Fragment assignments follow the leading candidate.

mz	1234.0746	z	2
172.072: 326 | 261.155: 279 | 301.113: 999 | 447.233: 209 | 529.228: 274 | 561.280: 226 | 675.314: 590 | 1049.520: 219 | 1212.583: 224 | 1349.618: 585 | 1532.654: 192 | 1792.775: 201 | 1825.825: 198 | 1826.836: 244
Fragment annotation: 261.155 [y2], 447.233 [y3], 561.280 [y4], 675.314 [y5], 1049.520 [y8], 1212.583 [y9], 1349.618 [y10], 1825.825 [y14], 172.072 [b2], 301.113 [b3], 529.228 [b5], 1532.654 [b13], 1826.836 [y14 M+1]
Best hit: NGEIDINSFQHYNFLNNWNK
Chance of being right: 0.99
Calculated mass: 2466.1353 Da
Share of listed intensity explained: 96%
Backbone bonds with an ion: 12 of 19
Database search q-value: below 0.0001
Neutral mass: 2466.135 Da
Order not fixed by the main ion series: N1-G2, I4-D5, N7-Q10, F14-L15, N19-K20

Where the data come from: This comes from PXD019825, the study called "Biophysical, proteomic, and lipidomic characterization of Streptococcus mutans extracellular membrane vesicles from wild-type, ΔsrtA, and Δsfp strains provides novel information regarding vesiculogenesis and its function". The specimen is from Streptococcus mutans serotype C. The sample: material: cytoplasmic membrane; medium: Terleckyj defined medium; genotype: srtA deletion. Digested with trypsin. Which instrument? Q Exactive HF.